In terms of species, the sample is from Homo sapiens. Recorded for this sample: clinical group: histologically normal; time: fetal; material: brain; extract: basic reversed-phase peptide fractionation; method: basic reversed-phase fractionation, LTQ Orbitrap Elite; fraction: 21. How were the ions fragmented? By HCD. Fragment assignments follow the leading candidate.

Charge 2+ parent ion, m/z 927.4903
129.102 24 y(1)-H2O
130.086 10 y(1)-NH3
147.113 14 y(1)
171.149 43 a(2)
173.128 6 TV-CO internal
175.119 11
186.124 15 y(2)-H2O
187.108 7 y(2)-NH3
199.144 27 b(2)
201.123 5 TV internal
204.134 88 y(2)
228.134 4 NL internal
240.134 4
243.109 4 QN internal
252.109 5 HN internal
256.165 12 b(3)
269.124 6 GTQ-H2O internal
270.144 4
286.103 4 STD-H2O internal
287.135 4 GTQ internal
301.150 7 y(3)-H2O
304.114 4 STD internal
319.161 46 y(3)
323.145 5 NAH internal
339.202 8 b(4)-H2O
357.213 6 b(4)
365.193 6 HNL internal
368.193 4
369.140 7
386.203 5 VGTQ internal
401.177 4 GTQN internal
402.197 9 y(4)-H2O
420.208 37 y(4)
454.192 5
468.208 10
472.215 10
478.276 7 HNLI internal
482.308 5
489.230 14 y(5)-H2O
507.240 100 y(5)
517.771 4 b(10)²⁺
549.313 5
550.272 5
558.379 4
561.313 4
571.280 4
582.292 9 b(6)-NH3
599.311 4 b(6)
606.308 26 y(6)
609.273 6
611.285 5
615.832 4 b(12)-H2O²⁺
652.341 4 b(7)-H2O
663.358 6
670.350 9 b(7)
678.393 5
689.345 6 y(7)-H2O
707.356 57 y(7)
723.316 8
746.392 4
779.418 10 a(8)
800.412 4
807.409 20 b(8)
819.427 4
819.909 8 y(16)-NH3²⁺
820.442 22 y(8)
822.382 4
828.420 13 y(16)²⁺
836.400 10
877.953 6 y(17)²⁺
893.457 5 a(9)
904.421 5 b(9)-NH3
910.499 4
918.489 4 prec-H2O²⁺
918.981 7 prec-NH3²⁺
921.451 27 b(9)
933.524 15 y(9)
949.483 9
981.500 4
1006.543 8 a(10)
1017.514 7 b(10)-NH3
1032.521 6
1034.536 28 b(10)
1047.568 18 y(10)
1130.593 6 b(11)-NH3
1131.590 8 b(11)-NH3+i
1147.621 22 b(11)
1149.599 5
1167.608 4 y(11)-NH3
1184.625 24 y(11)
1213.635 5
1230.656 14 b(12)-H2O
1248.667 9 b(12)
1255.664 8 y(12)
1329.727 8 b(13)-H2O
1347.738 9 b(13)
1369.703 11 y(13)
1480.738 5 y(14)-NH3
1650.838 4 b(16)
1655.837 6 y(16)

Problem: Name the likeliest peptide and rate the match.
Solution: VVGTQNAHNLITVSTDGK (confidence 99%)

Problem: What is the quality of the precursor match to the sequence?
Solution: The theoretical value, m/z 927.4894, yields a relative error of +0.9 ppm.

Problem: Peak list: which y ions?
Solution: y1, y2, y3, y4, y5, y6, y7, y8, y9, y10, y11, y12, y13, y16 and y17.

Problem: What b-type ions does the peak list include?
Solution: b2, b3, b4, b6, b7, b8, b9, b10, b11, b12, b13 and b16.

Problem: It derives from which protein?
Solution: Cytoplasmic dynein 1 intermediate chain 1 (DYNC1I1, O14576), residues 397 to 414.